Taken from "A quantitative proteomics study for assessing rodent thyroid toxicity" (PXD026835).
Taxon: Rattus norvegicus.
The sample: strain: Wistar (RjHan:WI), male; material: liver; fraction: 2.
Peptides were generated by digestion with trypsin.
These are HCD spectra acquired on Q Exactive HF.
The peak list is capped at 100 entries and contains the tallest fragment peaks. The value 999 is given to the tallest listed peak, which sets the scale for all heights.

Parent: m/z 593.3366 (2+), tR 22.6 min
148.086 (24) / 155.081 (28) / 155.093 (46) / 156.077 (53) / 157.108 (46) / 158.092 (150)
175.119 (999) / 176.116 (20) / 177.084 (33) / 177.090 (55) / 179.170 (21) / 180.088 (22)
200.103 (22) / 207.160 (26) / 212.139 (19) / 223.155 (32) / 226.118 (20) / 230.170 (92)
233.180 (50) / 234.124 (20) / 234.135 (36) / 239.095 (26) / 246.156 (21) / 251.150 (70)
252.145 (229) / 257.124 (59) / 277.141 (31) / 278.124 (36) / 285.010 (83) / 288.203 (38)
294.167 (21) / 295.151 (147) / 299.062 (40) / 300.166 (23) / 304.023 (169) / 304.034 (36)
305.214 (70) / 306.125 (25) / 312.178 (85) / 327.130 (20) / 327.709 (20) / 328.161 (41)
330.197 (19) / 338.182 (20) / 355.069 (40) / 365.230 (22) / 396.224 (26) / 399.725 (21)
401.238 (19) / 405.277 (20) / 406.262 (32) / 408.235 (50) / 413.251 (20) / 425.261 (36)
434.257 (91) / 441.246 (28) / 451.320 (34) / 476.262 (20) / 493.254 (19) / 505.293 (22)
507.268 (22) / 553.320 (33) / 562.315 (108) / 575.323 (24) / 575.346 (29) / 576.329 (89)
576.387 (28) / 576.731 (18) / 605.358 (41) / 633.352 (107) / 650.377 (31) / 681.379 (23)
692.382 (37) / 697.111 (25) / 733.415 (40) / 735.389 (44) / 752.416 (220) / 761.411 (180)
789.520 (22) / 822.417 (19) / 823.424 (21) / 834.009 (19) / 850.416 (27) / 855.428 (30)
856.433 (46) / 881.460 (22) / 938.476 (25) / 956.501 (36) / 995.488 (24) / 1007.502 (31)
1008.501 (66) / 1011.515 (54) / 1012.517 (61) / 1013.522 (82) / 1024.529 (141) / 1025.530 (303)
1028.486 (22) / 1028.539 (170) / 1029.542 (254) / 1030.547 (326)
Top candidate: [TMTpro]-EAGAQLHR
Certainty: 99%
Other contenders: none in contention
Elemental formula: C44[13C]7H85N15[15N]2O15 | Theoretical neutral mass: 1184.6587 Da | Matched intensity: 41% | Bond coverage: 7 of 7 | Source protein: Pipecolic acid and sarcosine oxidase (Pipox, F7EUG0) | Stretches of unproven order: none
Ions assigned: 175.12: y1 | 752.42: y7 | 761.41: b5 | 158.09: y1-NH3 | 295.15: y2-NH3 | 562.32: b3 | 633.35: b4 | 434.26: b1 | 312.18: y2 | 305.21: whole tag | 257.12: int(GAQ) | 408.24: y3-NH3 | 157.11: y1-H2O | 735.39: y7-NH3 | 328.16: int(AGAQ) | 605.36: a4 | 733.42: a5 | 425.26: y3 | 553.32: y4 | 406.26: a1 | 681.38: y6 | 505.29: b2 | 200.10: int(AGA) | 294.17: y2-H2O